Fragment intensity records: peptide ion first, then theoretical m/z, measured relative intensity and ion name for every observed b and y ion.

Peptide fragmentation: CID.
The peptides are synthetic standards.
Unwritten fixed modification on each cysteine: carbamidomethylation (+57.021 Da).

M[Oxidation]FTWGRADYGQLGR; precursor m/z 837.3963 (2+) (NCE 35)
295.111[12][b2] 345.224[8][y3] 396.159[13][b3]
440.220[10][y8++] 473.283[22][y4] 491.216[29][b8++]
518.270[11][y9++] 530.305[33][y5] 546.781[9][y10++]
582.238[4][b4] 601.258[10][b10++] 639.821[42][y11++]
665.288[21][b11++] 690.344[33][y12++] 693.368[1000][y6]
721.830[18][b12++] 750.340[19][b13++] 763.879[87][y13++]
795.361[53][b6] 808.395[84][y7] 866.398[13][b7]
879.432[48][y8] 981.425[622][b8] 1035.533[24][y9]
1092.554[9][y10] 1144.488[16][b9] 1201.510[11][b10]
1278.634[10][y11] 1329.568[17][b11] 1379.682[16][y12]
1442.652[11][b12] 1499.674[28][b13] 1526.750[20][y13]

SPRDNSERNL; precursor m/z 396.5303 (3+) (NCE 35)
132.102[130][y1] 171.100[5][b3++] 185.092[44][b2]
228.614[113][b4++] 246.145[41][y2] 266.148[25][y4++]
285.635[398][b5++] 309.664[500][y5++] 329.151[652][b6++]
341.193[93][b3] 366.685[62][y6++] 393.672[6][b7++]
402.246[717][y3] 456.220[131][b4] 471.723[134][b8++]
502.249[564][y8++] 528.745[950][b9++] 531.289[1000][y4]
550.776[466][y9++] 570.263[378][b5] 618.321[270][y5]
657.295[66][b6] 732.363[27][y6]

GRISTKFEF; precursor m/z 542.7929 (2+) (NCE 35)
166.086[84][y1] 214.130[27][b2] 258.150[4][b5++]
295.129[69][y2] 322.198[9][b6++] 327.214[18][b3]
336.174[3][y5++] 395.732[175][b7++] 414.246[47][b4]
436.232[4][y7++] 442.197[153][y3] 460.253[1000][b8++]
514.282[35][y8++] 515.294[130][b5] 570.292[30][y4]
643.389[416][b6] 671.340[13][y5] 758.372[17][y6]
790.457[316][b7] 871.456[28][y7] 919.500[62][b8]

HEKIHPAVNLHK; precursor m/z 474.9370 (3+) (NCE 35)
147.113[42][y1] 198.106[1][b3++] 199.132[6][y3++]
256.153[3][y4++] 267.109[105][b2] 284.172[22][y2]
305.687[11][y5++] 323.177[365][b5++] 341.206[1][y6++]
371.703[77][b6++] 389.732[1000][y7++] 395.204[32][b3]
397.256[49][y3] 407.222[200][b7++] 456.756[191][b8++]
458.262[79][y8++] 508.288[86][b4] 511.299[46][y4]
513.778[44][b9++] 514.804[33][y9++] 570.320[355][b10++]
578.851[129][y10++] 610.367[139][y5] 638.849[793][b11++]
643.372[269][y11++] 645.347[564][b5] 681.404[55][y6]
742.399[4][b6] 778.457[185][y7] 813.437[3][b7]
912.505[4][b8] 915.516[5][y8] 1026.548[5][b9]
1028.600[9][y9] 1139.632[42][b10]